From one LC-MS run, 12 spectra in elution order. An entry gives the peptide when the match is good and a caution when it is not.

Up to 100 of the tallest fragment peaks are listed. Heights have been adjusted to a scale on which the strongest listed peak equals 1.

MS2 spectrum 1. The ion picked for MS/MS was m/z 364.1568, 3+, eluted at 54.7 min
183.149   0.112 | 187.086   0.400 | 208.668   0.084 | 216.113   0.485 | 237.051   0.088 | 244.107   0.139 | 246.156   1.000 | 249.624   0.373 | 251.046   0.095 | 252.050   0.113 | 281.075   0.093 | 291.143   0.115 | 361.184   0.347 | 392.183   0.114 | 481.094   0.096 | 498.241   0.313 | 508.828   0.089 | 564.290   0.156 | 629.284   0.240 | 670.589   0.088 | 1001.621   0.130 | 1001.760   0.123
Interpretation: GWAM[Oxidation]MHDAR [95%]
PTMs: oxidation on M4
Source protein: Pentapeptide repeat family protein (CT2067, Q8KAT8)
Residues the ladder does not order: G1-W2, A3-M4, A8-R9
Annotated peaks:
246.156  y2
361.184  y3
498.241  y4
249.624  y4(2+)
629.284  y5
244.107  b2
216.113  a2

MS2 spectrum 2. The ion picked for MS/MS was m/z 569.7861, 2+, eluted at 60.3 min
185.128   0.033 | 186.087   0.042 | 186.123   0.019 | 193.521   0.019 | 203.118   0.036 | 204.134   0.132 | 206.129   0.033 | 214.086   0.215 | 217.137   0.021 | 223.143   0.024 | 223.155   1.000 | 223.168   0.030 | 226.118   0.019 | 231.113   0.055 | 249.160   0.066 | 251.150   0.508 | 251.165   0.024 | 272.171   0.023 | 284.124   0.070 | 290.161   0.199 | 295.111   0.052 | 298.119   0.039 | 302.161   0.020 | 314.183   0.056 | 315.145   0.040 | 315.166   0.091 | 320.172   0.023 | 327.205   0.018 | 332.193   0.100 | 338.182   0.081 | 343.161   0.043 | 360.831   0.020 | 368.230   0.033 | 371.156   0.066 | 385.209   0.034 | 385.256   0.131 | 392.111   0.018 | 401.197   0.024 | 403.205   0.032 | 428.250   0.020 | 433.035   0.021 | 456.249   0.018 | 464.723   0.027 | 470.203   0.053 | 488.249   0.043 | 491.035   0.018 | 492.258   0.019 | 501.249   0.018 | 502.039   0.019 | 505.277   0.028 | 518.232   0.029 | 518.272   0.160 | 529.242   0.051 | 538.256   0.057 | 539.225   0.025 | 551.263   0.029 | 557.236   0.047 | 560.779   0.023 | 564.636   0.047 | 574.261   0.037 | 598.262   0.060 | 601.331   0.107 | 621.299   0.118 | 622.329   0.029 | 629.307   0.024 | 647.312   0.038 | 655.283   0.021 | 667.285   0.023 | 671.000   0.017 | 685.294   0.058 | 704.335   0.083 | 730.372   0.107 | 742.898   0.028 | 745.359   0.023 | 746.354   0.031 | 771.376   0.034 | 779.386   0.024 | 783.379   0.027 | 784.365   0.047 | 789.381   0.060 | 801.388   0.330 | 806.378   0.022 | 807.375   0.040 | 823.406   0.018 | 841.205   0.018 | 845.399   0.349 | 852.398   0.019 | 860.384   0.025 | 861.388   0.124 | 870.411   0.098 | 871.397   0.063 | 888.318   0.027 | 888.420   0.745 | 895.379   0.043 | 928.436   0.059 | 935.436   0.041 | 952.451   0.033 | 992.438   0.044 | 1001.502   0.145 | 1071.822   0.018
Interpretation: HISPGEWQGK [99%]
PTMs: none
Source protein: GTPase Der (der, Q8KBK3)
Residues the ladder does not order: G9-K10
Annotated peaks:
204.134  y2
332.193  y3
518.272  y4
647.312  y5
704.335  y6
801.388  y7
401.197  y7(2+)
888.420  y8
1001.502  y9
251.150  b2
338.182  b3
492.258  b5
621.299  b6
807.375  b7
935.436  b8
186.123  y2-H2O
314.183  y3-H2O
315.166  y3-NH3
629.307  y5-H2O
783.379  y7-H2O
784.365  y7-NH3
870.411  y8-H2O
871.397  y8-NH3
320.172  b3-H2O
223.155  a2
779.386  a7
560.779  prec-H2O(2+)
186.087  internal QG
284.124  internal PGE
315.145  internal WQ
371.156  internal SPGE
470.203  internal PGEW
598.262  internal PGEWQ
655.283  internal PGEWQG
Further peaks fit a co-eluting peptide: FM[Oxidation]DESEPLR/2 at m/z 570.26, with b2 295.111, y3 385.256, y5 601.331, y6 730.372, y7 845.399, y8 992.438

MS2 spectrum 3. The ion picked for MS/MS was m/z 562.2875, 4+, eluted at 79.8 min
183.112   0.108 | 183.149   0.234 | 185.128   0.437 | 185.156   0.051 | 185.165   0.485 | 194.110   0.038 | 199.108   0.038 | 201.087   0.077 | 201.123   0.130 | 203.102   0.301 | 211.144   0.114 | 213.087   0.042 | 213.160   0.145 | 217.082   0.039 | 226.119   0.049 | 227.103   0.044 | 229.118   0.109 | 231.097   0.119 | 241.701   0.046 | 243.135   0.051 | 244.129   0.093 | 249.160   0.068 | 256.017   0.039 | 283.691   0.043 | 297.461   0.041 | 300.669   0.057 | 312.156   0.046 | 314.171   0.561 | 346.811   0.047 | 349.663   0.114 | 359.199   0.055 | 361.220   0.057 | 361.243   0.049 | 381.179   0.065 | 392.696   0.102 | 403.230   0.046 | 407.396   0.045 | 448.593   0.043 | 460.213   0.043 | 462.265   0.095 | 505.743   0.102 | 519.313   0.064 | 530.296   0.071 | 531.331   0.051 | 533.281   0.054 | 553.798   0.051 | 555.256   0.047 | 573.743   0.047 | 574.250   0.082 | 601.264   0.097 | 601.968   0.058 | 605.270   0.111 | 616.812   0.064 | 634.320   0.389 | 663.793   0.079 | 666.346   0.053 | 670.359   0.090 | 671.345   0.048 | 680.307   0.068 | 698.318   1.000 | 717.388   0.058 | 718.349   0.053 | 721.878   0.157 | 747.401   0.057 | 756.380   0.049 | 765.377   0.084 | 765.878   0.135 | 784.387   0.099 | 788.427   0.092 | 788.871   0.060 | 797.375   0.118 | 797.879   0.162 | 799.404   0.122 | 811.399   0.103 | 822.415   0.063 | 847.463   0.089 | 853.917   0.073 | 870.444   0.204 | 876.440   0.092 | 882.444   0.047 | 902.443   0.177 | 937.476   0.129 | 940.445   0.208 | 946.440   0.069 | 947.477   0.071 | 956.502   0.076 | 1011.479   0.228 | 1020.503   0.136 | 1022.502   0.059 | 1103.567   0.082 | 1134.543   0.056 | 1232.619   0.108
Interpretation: IVTEPLGGAHHNPEQM[Oxidation]ASTLK [90%]
PTMs: oxidation on M16
Source protein: Acetyl-coenzyme A carboxylase carboxyl transferase subunit alpha (accA, Q8KG09)
Residues the ladder does not order: I1-V2, T3-E4, G7-H11, P13-Q15, A17-S18, T19-K21
Annotated peaks:
361.243  y3
519.313  y5
666.346  y6
1020.503  y9
1134.543  y10
797.375  y15(2+)
853.917  y16(2+)
902.443  y17(2+)
601.968  y17(3+)
213.160  b2
956.502  y9-CH4SO
765.377  y15-CH4SO(2+)
870.444  y17-CH4SO(2+)
718.349  b14-NH3(2+)
185.165  a2
765.878  y15-CH4SO(2+)+i
797.879  y15(2+)+i
Further peaks fit a co-eluting peptide: IAELPGYSM[Oxidation]K/2 at m/z 562.79, with b2 185.128, b3 314.171, y3 381.179, y5 601.264, y6 698.318, y7 811.399, y8 940.445, y9 1011.479

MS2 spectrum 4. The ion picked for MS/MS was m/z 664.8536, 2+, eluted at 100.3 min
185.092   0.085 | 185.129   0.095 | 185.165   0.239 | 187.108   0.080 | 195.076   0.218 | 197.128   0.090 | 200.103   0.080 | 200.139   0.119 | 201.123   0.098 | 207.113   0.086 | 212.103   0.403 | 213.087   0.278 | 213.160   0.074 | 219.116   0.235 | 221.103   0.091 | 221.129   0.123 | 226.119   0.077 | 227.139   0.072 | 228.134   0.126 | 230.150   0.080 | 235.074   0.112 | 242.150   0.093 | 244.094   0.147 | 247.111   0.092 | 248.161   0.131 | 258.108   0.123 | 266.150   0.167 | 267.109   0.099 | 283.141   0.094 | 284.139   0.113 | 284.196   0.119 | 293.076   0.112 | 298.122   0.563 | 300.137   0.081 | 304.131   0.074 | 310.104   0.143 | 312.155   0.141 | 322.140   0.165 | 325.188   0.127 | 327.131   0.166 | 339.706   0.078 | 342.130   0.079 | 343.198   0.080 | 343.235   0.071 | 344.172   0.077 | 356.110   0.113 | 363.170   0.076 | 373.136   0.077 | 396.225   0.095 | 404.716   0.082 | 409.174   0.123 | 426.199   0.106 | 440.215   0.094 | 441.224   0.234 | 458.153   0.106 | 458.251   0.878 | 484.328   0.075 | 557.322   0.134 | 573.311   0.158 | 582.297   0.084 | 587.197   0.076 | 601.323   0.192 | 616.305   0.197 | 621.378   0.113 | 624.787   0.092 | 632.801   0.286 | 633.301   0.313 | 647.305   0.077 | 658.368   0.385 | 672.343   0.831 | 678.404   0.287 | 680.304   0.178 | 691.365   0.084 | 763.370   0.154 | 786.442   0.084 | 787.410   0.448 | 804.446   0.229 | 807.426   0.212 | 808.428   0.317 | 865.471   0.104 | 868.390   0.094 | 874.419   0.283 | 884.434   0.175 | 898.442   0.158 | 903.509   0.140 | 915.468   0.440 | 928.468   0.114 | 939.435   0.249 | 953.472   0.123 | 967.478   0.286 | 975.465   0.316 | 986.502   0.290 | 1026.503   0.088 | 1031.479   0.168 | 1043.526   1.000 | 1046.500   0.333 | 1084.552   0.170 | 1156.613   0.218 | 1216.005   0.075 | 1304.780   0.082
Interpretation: TALGAQETVPWR [99%]
PTMs: none
Source protein: SpoU rRNA methylase family protein (CT1255, Q8KD02)
Residues the ladder does not order: T1-A2, P10-R12
Annotated peaks:
458.251  y3
557.322  y4
658.368  y5
787.410  y6
915.468  y7
986.502  y8
1043.526  y9
1156.613  y10
343.198  b4
344.172  y2-NH3
441.224  y3-NH3
898.442  y7-NH3
1026.503  y9-NH3
325.188  b4-H2O
396.225  b5-H2O
242.150  internal ALG

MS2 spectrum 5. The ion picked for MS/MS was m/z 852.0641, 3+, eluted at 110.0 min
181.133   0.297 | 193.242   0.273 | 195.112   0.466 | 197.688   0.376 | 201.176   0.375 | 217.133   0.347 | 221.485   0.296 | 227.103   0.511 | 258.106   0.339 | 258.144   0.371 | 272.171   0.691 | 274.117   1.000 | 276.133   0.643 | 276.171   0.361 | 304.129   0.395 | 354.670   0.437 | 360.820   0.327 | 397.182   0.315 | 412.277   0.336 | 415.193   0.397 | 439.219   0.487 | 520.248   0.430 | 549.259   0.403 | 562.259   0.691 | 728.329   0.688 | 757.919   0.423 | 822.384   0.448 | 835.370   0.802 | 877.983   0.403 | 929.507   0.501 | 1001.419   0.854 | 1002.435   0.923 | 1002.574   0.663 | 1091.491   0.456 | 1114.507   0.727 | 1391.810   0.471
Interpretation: KFPPPEAFSSQSHISSMEQYEK [60%]; something else [40%]
Annotated peaks:
439.219  y3
1001.419  y8
1114.507  y9
1091.491  y19(2+)
276.171  b2
258.144  y2-H2O

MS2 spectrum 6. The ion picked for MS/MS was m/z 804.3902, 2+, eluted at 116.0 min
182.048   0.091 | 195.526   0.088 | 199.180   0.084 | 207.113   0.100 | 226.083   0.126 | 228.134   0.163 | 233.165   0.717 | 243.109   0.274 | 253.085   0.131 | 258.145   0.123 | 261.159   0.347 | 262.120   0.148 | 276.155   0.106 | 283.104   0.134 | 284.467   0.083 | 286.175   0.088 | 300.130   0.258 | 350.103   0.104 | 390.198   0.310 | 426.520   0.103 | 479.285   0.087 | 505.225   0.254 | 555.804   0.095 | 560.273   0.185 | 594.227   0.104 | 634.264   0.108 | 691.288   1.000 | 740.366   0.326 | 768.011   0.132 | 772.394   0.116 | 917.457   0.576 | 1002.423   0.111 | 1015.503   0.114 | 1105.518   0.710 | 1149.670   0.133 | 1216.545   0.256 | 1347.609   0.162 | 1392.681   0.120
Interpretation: LFNQGMILGEDNEK [99%]
PTMs: none
Source protein: Leucine--tRNA ligase (leuS, Q8KBY2)
Residues the ladder does not order: L1-F2, N3-Q4, G5-M6, E13-K14
Annotated peaks:
276.155  y2
390.198  y3
505.225  y4
634.264  y5
691.288  y6
917.457  y8
1105.518  y10
1347.609  y12
261.159  b2
258.145  y2-H2O
1216.545  y11-NH3
233.165  a2
243.109  internal NQ
262.120  internal FN
300.130  internal NQG

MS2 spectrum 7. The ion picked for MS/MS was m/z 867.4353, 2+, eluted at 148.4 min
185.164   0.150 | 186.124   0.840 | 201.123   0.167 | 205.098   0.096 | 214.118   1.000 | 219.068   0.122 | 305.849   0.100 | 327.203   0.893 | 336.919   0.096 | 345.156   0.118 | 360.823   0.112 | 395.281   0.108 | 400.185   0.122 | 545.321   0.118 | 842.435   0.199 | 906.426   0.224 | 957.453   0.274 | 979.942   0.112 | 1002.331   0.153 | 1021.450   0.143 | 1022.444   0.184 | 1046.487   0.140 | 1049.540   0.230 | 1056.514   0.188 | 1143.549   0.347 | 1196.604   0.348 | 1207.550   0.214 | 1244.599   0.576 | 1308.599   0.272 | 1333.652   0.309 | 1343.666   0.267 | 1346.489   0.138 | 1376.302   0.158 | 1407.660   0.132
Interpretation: NVLVTSVDNVM[Oxidation]NWAR [90%]
PTMs: oxidation on M11
Source protein: NADH-quinone oxidoreductase subunit B (nuoB, Q8KEC2)
Residues the ladder does not order: N1-V2, S6-V7, N9-R15
Annotated peaks:
906.426  y7
1021.450  y8
1207.550  y10
1308.599  y11
1407.660  y12
214.118  b2
327.203  b3
957.453  y8-CH4SO
1056.514  y9-CH4SO
1143.549  y10-CH4SO
1244.599  y11-CH4SO
1343.666  y12-CH4SO
186.124  a2
201.123  internal VT

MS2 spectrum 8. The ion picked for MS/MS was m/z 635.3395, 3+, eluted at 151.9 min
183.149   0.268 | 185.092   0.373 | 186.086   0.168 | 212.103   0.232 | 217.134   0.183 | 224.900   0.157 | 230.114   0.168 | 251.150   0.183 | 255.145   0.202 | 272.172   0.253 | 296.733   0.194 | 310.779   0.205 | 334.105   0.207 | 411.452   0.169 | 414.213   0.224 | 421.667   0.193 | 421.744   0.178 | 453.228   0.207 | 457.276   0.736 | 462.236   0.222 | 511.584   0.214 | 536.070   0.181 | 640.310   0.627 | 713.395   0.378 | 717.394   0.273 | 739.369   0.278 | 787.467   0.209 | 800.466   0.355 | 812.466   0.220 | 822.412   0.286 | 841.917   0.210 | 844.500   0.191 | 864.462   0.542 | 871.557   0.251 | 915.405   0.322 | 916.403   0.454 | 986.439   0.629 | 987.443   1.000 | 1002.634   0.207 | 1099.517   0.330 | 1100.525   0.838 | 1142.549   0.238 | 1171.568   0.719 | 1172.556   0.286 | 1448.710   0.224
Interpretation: HLYPEVTTVFLM[Oxidation]PNVK [90%]
PTMs: oxidation on M12
Source protein: Phosphopantetheine adenylyltransferase (coaD, Q8KDS9)
Residues the ladder does not order: H1-L2, P4-E5, T7-V9, L11-M12, P13-K16
Annotated peaks:
457.276  y4
717.394  y6
864.462  y7
251.150  b2
414.213  b3
640.310  b5
739.369  b6
800.466  y7-CH4SO
822.412  b7-H2O
462.236  b8-H2O(2+)

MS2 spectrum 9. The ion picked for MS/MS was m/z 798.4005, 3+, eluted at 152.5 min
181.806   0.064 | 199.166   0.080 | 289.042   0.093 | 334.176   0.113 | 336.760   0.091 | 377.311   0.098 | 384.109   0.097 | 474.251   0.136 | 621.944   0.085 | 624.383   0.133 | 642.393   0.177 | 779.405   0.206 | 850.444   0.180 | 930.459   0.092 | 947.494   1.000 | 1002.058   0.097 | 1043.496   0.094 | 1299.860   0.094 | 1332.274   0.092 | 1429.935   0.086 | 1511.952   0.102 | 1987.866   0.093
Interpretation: GLYVFEHSSALGNAPASQLFER [60%]; something else [40%]
Annotated peaks:
779.405  y6
850.444  y7
947.494  y8
474.251  y8(2+)
334.176  b3
930.459  y8-NH3

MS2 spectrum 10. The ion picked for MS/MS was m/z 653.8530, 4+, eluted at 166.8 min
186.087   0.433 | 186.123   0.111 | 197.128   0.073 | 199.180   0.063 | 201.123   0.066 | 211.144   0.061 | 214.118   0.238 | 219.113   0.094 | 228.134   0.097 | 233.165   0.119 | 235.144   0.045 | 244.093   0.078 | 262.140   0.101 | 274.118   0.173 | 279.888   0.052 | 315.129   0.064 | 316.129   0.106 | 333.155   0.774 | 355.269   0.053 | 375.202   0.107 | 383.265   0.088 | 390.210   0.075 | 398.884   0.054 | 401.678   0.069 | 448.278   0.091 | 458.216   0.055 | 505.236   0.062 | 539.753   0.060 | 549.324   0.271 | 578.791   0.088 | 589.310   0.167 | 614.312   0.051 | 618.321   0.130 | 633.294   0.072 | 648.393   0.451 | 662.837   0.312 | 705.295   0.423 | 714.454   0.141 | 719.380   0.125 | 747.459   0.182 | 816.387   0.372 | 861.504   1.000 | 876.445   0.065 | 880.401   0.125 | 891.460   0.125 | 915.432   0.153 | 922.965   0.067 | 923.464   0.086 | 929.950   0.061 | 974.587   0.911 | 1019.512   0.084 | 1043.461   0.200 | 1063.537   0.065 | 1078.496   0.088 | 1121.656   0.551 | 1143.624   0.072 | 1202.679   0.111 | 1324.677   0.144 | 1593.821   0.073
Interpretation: YKLLPVFANELPAHQGMQSLIDK [90%]
PTMs: none
Source protein: Sulfur oxidation protein SoxB (soxB, Q8KDM5)
Residues the ladder does not order: Y1-V6, A8-E10, G16-I21, D22-K23
Annotated peaks:
262.140  y2
891.460  y8
1019.512  y9
578.791  y10(2+)
614.312  y11(2+)
1324.677  y12
662.837  y12(2+)
719.380  y13(2+)
876.445  y16(2+)
714.454  b6

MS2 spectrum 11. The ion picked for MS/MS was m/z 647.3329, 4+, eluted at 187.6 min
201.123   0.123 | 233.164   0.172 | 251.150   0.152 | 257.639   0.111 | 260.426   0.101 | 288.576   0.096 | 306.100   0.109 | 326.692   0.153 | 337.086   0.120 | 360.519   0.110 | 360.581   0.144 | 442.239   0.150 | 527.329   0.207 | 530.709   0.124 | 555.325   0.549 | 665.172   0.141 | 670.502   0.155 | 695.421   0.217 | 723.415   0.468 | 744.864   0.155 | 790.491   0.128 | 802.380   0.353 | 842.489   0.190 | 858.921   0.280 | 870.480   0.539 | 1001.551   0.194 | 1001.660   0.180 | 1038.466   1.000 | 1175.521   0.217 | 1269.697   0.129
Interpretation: RGEVLPAFIDTVLHPFSDATMNR [90%]
PTMs: none
Source protein: Carotenoid phi-ring synthase (crtU, Q8KFK3)
Residues the ladder does not order: R1-V4, T11-L13, P15-R23
Annotated peaks:
1038.466  y9
1175.521  y10
744.864  y13(2+)
802.380  y14(2+)
858.921  y15(2+)
442.239  b4
555.325  b5
326.692  b6(2+)
723.415  b7
870.480  b8
527.329  a5
695.421  a7
842.489  a8
201.123  internal TV
251.150  internal LH

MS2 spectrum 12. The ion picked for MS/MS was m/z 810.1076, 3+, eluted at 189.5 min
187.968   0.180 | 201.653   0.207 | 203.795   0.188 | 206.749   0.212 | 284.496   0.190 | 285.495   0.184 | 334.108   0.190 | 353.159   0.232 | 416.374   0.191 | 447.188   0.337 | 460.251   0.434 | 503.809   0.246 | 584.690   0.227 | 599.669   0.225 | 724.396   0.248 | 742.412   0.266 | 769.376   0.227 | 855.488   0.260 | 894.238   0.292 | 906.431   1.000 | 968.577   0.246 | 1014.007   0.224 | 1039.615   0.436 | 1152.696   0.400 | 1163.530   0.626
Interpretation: SKGEAVAVIIALIGAEPAYDAQNK [90%]
PTMs: none
Source protein: magnesium chelatase (CT1955, H2VFJ5)
Residues the ladder does not order: S1-V8, G14-E16, P17-D20, A21-K24
Annotated peaks:
460.251  y4
906.431  y8
1163.530  y11
742.412  b8
855.488  b9
968.577  b10
1039.615  b11
1152.696  b12
724.396  b8-H2O
447.188  internal PAYD

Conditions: This sample is of Chlorobaculum tepidum TLS origin. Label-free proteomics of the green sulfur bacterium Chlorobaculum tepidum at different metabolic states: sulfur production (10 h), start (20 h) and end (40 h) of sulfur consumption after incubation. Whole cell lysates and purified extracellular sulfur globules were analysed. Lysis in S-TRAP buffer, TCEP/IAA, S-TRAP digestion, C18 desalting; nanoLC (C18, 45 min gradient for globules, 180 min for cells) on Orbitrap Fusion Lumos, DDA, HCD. Sample details: material: whole cell lysate; time: 40 hours post incubation. Proteolytic enzyme: trypsin. Fragment ions were generated by HCD.